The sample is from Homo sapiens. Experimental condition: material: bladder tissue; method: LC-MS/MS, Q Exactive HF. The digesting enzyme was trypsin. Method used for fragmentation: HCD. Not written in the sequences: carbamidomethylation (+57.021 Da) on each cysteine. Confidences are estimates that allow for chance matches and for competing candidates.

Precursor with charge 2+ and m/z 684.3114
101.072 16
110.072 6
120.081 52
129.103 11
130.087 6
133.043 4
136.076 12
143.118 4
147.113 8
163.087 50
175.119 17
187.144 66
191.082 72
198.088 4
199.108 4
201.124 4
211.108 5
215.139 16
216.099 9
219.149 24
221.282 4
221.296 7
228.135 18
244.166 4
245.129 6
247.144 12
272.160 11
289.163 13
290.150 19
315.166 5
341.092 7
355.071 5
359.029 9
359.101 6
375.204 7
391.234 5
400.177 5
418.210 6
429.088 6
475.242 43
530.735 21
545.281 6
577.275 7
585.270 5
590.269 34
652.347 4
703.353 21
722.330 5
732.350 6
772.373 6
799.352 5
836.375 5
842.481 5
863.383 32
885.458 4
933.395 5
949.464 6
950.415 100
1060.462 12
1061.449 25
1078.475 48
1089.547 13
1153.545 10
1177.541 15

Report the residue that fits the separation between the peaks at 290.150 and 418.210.
The step is 128.060; glutamine (Q) has residue mass 128.059 and matches it.

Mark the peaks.
* 175.119 = y1
* 289.163 = y2
* 475.242 = y3
* 590.269 = y4
* 703.353 = y5
* 863.383 = y6
* 950.415 = y7
* 1078.475 = y8
* 1177.541 = y9
* 191.082 = b1
* 290.150 = b2
* 418.210 = b3
* 933.395 = y7-NH3
* 1060.462 = y8-H2O
* 530.735 = y8-H2O^2
* 1061.449 = b8-H2O
* 163.087 = a1
* 198.088 = int. QS-H2O
* 216.099 = int. QS
* 228.135 = int. VQ
* 315.166 = int. VQS
* 101.072 = Imm-Q
* 120.081 = Imm-F
* 133.043 = Imm-C(cam)

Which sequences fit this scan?
- (+43.01)-FVQSCIDWNR	firm

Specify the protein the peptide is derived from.
Protein-arginine deiminase type-3 (PADI3, Q9ULW8), residues 543 to 552.